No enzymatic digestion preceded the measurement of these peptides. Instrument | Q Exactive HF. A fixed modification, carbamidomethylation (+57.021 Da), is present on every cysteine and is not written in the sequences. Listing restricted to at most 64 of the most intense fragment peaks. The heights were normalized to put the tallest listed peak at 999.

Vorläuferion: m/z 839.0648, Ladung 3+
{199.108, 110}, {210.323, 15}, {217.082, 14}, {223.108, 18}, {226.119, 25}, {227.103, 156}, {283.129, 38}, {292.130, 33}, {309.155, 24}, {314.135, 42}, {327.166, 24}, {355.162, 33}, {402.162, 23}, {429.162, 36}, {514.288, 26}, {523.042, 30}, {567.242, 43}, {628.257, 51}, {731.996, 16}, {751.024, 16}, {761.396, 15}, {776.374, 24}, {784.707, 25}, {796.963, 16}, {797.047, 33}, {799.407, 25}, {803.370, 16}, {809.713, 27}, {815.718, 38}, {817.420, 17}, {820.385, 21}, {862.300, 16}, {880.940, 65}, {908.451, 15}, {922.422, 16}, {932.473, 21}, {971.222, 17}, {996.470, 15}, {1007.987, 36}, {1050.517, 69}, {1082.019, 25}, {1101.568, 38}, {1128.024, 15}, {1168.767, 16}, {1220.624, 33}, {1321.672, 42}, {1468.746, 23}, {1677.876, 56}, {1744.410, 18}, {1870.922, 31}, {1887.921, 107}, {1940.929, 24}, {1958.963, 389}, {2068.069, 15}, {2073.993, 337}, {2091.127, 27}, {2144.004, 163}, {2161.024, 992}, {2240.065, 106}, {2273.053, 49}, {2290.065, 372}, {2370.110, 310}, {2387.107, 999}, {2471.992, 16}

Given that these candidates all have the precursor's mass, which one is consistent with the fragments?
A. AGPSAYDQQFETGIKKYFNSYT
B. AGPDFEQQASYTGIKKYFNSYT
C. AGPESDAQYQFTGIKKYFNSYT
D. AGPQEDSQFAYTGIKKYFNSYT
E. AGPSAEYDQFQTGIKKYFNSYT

Answer: C

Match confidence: near certain, 99%
Annotated peaks: {"2387.107": "y20", "2161.024": "y18", "1958.963": "y16", "2290.065": "y19", "2073.993": "y17", "2370.110": "y20-NH3", "2144.004": "y18-NH3", "227.103": "int PE", "199.108": "int PE-CO", "1887.921": "y15", "1050.517": "y8", "628.257": "b7", "2273.053": "y19-NH3", "1321.672": "y11", "314.135": "int PES", "283.129": "y2", "1007.987": "b18-NH3²⁺", "429.162": "int PESD", "292.130": "int QY", "355.162": "b4", "1220.624": "y10", "1870.922": "y15-NH3", "226.119": "b3", "1940.929": "y16-H2O", "327.166": "a4", "402.162": "int SDAQ", "1468.746": "y12", "922.422": "y7", "217.082": "int ES"}